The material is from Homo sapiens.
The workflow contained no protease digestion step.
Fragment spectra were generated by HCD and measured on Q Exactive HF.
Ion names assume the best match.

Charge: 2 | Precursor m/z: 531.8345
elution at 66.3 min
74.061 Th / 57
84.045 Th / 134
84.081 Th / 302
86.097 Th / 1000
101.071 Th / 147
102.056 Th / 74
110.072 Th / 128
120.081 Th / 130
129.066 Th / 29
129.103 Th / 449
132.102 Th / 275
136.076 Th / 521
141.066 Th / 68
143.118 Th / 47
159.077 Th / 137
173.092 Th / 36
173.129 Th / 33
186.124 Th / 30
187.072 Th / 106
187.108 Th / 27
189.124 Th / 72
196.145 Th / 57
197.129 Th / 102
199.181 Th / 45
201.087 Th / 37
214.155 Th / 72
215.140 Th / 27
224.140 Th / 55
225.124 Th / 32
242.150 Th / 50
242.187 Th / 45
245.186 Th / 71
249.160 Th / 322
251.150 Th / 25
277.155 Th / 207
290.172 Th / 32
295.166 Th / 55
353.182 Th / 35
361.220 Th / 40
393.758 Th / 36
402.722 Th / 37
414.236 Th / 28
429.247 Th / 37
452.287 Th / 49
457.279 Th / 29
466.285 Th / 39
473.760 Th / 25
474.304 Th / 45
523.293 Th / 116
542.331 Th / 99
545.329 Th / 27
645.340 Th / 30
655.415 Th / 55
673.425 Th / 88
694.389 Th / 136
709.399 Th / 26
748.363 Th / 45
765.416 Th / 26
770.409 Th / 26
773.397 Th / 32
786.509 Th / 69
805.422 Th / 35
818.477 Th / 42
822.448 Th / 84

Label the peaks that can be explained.
imm K-NH3 at 84.081; imm L/I at 86.097; y1 at 132.102; imm Y at 136.076; internal GK at 186.124; internal IK at 242.187; y2 at 245.186; a2 at 249.160; b2 at 277.155; y7++ at 393.758; internal IKDG at 414.236; internal KDGK at 429.247; b8-H2O++ at 457.279; b8++ at 466.285; y5 at 545.329; y6-H2O at 655.415; y6 at 673.425; y7 at 786.509; b7 at 818.477

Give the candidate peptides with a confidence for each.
{"YLIKDGKLI": "99%"}

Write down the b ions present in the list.
b2, b7 and b8.

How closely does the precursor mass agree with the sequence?
The calculated m/z comes out at 531.8315, for an error of +5.6 ppm.

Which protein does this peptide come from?
Large ribosomal subunit protein uL3 (RPL3, P39023), residues 291 to 299.